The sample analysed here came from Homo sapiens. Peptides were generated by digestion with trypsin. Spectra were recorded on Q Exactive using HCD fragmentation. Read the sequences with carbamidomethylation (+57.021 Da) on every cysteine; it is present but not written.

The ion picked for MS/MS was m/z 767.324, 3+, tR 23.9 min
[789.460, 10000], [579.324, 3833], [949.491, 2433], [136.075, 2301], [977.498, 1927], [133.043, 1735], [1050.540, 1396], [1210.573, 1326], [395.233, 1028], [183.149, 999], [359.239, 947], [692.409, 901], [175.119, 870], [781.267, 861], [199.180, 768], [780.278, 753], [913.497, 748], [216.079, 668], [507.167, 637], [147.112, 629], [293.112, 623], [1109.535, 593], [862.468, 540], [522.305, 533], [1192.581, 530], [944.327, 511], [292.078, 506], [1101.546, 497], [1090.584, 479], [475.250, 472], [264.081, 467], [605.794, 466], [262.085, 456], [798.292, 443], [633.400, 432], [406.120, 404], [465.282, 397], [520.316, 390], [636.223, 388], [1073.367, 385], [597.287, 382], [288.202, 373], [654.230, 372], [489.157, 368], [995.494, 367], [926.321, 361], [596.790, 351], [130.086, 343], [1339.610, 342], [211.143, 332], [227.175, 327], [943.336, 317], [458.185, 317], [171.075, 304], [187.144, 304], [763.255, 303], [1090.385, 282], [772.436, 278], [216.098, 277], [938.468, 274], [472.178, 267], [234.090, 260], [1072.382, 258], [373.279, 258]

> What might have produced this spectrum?
1. CMNTFGSYECTCPIGYALR | very high, 99%

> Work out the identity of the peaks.
- a1, 133.04
- Imm-Y, 136.08
- y1, 175.12
- PI-CO internal, 183.15
- PI internal, 211.14
- NT internal, 216.10
- CT-CO internal, 234.09
- CT internal, 262.09
- a2, 264.08
- y2, 288.20
- b2, 292.08
- YE internal, 293.11
- y3, 359.24
- y7^2, 395.23
- b3, 406.12
- y8^2, 475.25
- b4-H2O, 489.16
- b4, 507.17
- y4, 522.31
- y5, 579.32
- y10^2, 605.79
- b5-H2O, 636.22
- b5, 654.23
- y6, 692.41
- y7-NH3, 772.44
- b7-H2O, 780.28
- b7-NH3, 781.27
- y7, 789.46
- b7, 798.29
- b8-H2O, 943.34
- b8-NH3, 944.33
- y8, 949.49
- y9, 1050.54
- b9-H2O, 1072.38
- b9-NH3, 1073.37
- b9, 1090.39
- y10, 1210.57
- y11, 1339.61
Likely interfering peptide: IITHPNFNGNTLDNDIM[Oxidation]LIK, 3+, precursor 767.06. Ions: y1 147.11, b2 227.18, y3 373.28, b4 465.28, y4 520.32, y5 633.40, y7 862.47, y8 977.50, y9 1090.58